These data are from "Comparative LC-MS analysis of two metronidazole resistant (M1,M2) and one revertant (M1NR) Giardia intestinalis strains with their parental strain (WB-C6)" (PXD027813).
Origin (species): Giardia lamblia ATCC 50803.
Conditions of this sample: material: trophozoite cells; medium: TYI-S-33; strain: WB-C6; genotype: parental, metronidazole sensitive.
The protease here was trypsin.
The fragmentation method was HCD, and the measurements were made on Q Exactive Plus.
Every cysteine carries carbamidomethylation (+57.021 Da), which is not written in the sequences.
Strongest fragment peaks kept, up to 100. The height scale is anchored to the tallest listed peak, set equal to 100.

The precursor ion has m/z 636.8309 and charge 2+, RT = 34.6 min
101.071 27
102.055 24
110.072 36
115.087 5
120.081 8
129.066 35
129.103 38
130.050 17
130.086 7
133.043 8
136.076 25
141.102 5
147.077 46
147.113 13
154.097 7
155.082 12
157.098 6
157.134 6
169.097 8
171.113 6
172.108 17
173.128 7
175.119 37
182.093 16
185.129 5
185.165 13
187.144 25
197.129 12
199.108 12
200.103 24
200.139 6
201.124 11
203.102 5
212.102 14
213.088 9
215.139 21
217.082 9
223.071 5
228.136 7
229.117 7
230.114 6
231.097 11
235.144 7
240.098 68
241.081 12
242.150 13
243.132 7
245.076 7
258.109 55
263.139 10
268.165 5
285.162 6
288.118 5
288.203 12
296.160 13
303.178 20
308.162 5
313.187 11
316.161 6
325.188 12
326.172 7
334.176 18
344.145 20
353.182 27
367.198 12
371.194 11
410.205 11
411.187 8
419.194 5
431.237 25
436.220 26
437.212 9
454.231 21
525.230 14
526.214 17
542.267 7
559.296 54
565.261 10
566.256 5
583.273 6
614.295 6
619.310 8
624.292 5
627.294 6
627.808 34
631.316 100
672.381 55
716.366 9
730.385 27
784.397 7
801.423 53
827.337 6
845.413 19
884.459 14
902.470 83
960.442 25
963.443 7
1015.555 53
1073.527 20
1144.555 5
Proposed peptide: EQLTEIQQQR
Certainty: 0.65
Competing matches: EQLTELQQQR - 0.30
Precursor neutral mass: 1271.647 Da
Assigned peaks under the best match: 175.119 -> y1 | 303.178 -> y2 | 431.237 -> y3 | 559.296 -> y4 | 672.381 -> y5 | 801.423 -> y6 | 902.470 -> y7 | 1015.555 -> y8 | 258.109 -> b2 | 371.194 -> b3 | 542.267 -> y4-NH3 | 784.397 -> y6-NH3 | 884.459 -> y7-H2O | 240.098 -> b2-H2O | 241.081 -> b2-NH3 | 353.182 -> b3-H2O | 454.231 -> b4-H2O | 583.273 -> b5-H2O | 102.055 -> a1 | 230.114 -> a2 | 101.071 -> imm(Q)
Probably co-isolated: QALDDVPNSSAR (2+), giving 200.103 -> b2 | 313.187 -> b3 | 631.316 -> y6 | 730.385 -> y7 | 845.413 -> y8 | 960.442 -> y9 | 1073.527 -> y10 | 1144.555 -> y11